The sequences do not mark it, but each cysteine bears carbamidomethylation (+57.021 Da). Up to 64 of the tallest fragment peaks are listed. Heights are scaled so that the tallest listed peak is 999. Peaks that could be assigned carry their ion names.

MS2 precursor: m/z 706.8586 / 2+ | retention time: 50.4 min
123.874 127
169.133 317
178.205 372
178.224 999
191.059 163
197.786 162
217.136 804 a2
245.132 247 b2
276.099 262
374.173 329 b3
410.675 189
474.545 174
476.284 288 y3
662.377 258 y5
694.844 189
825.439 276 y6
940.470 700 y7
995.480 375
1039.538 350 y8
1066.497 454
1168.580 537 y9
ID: IMEVDYSVSK[GG]K
Assignment confidence: 90%
Next best: IMEVDYSVSKK[GG] 5%
PTMs: a diglycine remnant of ubiquitin on K10; Calculated monoisotopic mass: 1411.7017 Da; Intensity explained: 50%; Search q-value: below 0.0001; Neutral mass: 1411.703 Da; Order taken from the database: I1-M2, S7-V8, S9-K11

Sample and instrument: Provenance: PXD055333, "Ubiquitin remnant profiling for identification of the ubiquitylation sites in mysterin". Species of origin: Homo sapiens. Sample conditions: strain: HEK293T; material: cells; genotype: mysterin RING finger mutant (H4014N) overexpression; extract: K-ε-GG ubiquitin remnant peptide enrichment. Digestion protease: trypsin. MS2 spectra: HCD, acquired on Orbitrap Fusion Lumos.